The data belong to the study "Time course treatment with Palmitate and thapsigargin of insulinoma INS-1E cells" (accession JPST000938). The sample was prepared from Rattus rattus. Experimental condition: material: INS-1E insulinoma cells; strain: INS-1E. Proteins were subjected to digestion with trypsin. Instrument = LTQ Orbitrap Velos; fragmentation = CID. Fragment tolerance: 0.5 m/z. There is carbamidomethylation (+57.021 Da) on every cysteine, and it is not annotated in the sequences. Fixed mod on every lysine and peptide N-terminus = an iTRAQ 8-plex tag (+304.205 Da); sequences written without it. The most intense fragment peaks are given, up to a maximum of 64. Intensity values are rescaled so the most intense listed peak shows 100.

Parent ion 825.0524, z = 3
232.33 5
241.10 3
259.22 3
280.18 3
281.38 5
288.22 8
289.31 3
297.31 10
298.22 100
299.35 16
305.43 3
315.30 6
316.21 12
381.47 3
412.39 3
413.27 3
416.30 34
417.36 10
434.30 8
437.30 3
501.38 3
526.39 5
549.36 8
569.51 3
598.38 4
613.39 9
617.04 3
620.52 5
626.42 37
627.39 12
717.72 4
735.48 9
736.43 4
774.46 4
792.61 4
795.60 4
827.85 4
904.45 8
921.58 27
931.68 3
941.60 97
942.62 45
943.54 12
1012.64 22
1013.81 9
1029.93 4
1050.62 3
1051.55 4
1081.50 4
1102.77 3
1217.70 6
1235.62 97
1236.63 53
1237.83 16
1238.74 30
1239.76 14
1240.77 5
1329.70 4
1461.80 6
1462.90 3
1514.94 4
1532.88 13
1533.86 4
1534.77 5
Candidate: EDGEGEEGQPEAPW(+31.99)PLPSGR, probability 85% / something else, probability 15%
Precursor mass error: +0.2 ppm; Share of listed intensity explained: 65%; Cleavages seen: 12 of 19; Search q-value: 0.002; Observed mass: 2472.135 Da
Peak annotations:
ion	m/z
y2	232.33
y4	416.30
y6	626.42
y8	941.60
y9	1012.64
y11	1238.74
b1	434.30
b2	549.36
b4	735.48
b5	792.61
b6	921.58
b7	1050.62
b9	1235.62
b11	1461.80
b12	1532.88
b5-H2O	774.46
b9-H2O	1217.70
y4 isotope	417.36
y6 isotope	627.39
b4 isotope	736.43
y8 isotope	942.62
y9 isotope	1013.81
b9 isotope	1236.63
y11 isotope	1239.76
b11 isotope	1462.90
b12 isotope	1533.86